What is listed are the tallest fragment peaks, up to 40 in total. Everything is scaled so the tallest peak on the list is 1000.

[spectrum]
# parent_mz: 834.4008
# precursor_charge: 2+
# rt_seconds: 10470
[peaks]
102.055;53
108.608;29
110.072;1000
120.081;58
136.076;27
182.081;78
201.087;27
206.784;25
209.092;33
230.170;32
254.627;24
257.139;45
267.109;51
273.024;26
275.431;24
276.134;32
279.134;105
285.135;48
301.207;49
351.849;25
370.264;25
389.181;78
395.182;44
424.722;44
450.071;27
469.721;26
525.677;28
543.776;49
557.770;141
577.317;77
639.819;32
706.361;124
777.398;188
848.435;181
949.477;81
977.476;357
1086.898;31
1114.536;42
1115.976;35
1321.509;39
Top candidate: (+229.16)-AFEEAAEHFQPY
Conf.: high
Could also be: nothing close
Mods: a TMT 6/10/11-plex tag on the N-terminus; Chemical formula: C75[13C]4H107N16[15N]O23; Calculated monoisotopic mass: 1666.7830 Da; Mass error: +2.4 ppm; From protein: Calsequestrin-2 (CASQ2, P31235); Termini: one end was not made by the enzyme
Annotation: y1 182.08 | y2 279.13 | b1 301.21 | b3 577.32 | b4 706.36 | b5 777.40 | b6 848.44 | b7 977.48 | b8 1114.54 | b8++ 557.77 | y3-H2O 389.18 | a7 949.48 | EA internal 201.09 | HF-CO internal 257.14 | EH internal 267.11 | FQ internal 276.13 | HF internal 285.14 | imm E 102.06 | imm H 110.07 | imm F 120.08 | imm Y 136.08 | intact tag 230.17

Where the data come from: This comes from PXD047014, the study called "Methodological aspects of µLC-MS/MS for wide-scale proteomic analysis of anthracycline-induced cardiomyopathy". The sample was taken from Oryctolagus cuniculus. enzyme=trypsin. MS/MS on Q Exactive, fragmentation by HCD.